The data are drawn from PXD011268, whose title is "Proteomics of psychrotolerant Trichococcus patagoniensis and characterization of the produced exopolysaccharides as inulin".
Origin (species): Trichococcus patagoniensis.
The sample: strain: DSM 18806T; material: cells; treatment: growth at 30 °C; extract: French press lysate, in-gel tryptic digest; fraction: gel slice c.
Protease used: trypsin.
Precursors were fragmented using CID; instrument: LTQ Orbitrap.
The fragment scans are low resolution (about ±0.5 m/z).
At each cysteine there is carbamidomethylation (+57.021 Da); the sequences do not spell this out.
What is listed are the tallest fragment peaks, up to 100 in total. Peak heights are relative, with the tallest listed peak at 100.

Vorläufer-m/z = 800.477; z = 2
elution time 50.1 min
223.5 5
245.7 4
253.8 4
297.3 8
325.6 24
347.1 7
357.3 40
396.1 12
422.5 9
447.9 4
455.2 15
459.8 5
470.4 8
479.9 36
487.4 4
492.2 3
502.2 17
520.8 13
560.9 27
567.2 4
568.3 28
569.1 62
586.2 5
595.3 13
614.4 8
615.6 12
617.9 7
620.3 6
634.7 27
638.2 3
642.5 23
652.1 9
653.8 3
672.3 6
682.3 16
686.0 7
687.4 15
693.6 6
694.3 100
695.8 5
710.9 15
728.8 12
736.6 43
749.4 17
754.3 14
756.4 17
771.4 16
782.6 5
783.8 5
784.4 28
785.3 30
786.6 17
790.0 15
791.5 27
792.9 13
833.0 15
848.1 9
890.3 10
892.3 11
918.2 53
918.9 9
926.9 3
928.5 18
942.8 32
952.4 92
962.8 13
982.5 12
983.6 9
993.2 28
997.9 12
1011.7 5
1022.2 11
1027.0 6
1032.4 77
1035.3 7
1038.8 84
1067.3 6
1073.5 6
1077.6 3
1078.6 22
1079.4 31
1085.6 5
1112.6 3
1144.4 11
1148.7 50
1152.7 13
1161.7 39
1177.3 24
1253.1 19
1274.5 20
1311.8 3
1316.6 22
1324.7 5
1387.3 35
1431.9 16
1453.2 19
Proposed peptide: LVIIENPLFLTAEK (0.99)
Modifications: none; Theoretical neutral mass: 1598.9283 Da; Cleavages seen: 10 of 13; Source protein: DNA polymerase III subunit delta (C8U37_101237, A0A2T5IRG4); Organism: Trichococcus patagoniensis; Precursor neutral mass: 1598.939 Da; Stretches of unproven order: L1-V2, P7-L8, E13-K14
Peaks accounted for: y3 = 347.1, y4 = 447.9, y8(2+) = 459.8, y5 = 560.9, b5 = 568.3, b6 = 682.3, y12(2+) = 694.3, parent-18(2+) = 791.5, b8 = 892.3, y8 = 918.2, y9 = 1032.4, y10-17 = 1144.4, y10 = 1161.7, y11 = 1274.5, b12 = 1324.7, y12 = 1387.3